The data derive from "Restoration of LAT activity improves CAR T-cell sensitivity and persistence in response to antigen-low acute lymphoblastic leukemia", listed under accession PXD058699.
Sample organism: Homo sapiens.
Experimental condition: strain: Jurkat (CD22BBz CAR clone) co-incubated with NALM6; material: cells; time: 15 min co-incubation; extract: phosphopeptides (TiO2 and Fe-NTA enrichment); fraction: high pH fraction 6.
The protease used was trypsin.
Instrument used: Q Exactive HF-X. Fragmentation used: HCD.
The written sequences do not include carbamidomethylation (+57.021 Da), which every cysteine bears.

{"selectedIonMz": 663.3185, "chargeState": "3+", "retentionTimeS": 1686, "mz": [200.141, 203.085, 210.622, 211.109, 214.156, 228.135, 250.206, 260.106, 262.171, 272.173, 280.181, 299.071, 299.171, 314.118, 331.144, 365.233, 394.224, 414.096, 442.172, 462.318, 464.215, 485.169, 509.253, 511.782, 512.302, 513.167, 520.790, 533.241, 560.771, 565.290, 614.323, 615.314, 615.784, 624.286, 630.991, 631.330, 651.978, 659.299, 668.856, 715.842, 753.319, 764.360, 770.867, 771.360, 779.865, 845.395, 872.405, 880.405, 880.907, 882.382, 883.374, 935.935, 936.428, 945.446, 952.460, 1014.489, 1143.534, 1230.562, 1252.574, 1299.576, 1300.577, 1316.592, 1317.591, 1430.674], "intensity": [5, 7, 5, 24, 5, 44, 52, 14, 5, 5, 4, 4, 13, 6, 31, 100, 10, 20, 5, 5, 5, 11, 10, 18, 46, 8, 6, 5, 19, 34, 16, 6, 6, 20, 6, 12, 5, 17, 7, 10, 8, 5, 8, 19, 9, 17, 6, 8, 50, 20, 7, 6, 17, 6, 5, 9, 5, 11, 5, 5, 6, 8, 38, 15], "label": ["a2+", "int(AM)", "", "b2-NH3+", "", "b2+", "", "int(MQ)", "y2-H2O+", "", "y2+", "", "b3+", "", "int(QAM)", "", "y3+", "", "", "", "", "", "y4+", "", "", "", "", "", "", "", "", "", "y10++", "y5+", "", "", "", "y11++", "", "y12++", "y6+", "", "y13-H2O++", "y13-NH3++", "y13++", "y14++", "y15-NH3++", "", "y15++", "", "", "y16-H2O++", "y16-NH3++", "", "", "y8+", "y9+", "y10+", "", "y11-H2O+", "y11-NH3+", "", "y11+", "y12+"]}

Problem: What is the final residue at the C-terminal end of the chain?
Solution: That is lysine (K).

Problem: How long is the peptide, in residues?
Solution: 17 amino acid residues.

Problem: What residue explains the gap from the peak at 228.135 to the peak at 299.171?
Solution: Difference 71.036, in line with alanine (A) (residue mass 71.037).

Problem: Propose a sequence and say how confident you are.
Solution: VQAMQISSEK[+4.0251]EEDDNEK[+4.0251] (prob. 99%)